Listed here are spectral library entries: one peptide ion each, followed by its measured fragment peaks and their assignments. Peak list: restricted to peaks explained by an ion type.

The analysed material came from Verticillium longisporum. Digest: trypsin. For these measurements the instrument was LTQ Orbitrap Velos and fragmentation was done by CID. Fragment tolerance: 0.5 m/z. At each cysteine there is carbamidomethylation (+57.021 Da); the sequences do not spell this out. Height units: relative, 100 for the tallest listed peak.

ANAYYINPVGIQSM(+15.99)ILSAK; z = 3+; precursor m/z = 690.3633
(200.19,19%) (y2-H2O)
(305.28,22%) (y3)
(504.22,41%) (y9++ or b9++)
(566.34,38%) (b5-NH3)
(744.08,32%) (y14++)
(825.91,57%) (y15++)
(882.97,66%) (b16++)
(907.43,43%) (b8 or y16++)
(942.70,30%) (y17++)
(1006.70,71%) (y9 or b9)
(1063.58,100%) (y10 or b10)
(1259.78,15%) (y12)
Assignment confidence: 99%

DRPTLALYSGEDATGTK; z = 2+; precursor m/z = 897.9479
(305.25,2%) (y3)
(406.48,3%) (y4)
(477.32,7%) (y5)
(592.41,4%) (y6)
(767.56,6%) (b7)
(778.48,2%) (y8)
(831.64,19%) (y16-H2O++)
(840.64,100%) (y16++)
(865.49,4%) (y9)
(889.20,18%) (precursor-H2O++)
(930.54,6%) (b8)
(931.60,1%) (b8 isotope)
(1017.63,2%) (b9)
(1028.34,3%) (y10)
(1203.65,10%) (b11)
(1204.66,2%) (b11 isotope)
(1212.57,2%) (y12)
(1318.61,19%) (b12)
(1319.68,3%) (b12 isotope)
(1389.81,5%) (b13)
(1490.56,2%) (b14)
(1491.52,1%) (b14 isotope)
(1523.63,6%) (y15)
(1524.83,2%) (y15 isotope)
(1547.66,2%) (b15)
(1548.85,1%) (b15 isotope)
(1648.66,2%) (b16)
(1649.69,1%) (b16 isotope)
Assignment confidence: 99%